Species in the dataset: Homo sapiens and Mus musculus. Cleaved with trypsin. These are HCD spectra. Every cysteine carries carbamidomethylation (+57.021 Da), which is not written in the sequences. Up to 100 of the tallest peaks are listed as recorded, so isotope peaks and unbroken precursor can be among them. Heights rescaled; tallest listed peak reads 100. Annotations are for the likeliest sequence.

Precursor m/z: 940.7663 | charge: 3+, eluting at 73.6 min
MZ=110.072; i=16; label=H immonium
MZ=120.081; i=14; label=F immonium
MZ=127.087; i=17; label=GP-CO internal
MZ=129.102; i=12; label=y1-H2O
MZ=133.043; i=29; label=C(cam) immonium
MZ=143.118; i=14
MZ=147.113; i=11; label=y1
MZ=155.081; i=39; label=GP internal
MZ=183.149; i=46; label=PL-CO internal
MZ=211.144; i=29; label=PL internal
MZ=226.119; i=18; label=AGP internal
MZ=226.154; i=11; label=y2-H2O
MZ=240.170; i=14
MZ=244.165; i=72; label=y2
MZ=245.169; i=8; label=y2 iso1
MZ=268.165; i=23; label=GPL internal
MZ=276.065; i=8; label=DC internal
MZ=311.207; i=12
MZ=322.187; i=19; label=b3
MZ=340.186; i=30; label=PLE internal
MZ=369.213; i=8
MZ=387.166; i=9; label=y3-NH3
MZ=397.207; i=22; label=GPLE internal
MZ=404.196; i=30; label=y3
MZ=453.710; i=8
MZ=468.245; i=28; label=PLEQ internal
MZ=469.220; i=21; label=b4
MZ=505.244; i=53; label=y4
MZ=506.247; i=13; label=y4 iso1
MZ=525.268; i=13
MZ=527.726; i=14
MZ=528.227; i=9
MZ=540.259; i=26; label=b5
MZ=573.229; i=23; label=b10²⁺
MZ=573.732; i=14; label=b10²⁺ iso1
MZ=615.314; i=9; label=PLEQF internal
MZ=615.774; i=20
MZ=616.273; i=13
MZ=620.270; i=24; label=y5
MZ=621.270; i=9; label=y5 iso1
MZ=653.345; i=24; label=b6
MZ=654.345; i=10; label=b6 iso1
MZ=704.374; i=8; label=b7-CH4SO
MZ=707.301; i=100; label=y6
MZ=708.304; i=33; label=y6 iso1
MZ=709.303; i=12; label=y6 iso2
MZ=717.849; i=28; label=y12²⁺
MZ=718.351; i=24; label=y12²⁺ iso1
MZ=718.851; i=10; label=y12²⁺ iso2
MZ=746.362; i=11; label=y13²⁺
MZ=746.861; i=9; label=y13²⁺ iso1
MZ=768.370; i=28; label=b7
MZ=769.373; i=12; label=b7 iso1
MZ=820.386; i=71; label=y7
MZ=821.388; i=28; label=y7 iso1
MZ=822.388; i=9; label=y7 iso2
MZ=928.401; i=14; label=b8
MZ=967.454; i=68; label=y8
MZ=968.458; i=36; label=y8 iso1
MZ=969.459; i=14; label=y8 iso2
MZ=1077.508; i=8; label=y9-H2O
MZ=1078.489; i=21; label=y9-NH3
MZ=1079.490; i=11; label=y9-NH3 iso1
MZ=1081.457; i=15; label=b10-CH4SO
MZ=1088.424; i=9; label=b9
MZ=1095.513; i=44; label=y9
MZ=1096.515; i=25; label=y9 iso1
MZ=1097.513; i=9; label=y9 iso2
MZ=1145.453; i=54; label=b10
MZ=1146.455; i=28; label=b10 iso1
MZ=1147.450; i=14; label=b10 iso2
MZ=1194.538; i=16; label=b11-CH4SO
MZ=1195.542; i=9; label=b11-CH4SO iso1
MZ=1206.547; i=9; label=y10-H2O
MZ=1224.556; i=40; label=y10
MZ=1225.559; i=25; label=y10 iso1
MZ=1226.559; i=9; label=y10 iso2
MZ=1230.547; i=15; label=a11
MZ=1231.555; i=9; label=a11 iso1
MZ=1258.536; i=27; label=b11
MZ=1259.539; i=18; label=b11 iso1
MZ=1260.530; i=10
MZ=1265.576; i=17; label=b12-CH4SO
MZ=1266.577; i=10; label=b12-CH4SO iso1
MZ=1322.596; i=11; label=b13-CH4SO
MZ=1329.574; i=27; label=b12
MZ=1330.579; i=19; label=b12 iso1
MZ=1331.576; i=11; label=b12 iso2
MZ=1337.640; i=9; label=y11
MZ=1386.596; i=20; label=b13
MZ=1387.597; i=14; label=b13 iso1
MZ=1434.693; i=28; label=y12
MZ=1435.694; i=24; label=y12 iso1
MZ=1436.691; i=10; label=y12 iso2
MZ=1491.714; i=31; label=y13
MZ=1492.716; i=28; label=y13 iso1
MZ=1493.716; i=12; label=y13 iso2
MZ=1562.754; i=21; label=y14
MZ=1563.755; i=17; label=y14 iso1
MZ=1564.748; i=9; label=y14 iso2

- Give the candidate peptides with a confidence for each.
  AIHM[Oxidation]ALDCCGIAGPLEQFISDTCPK 99%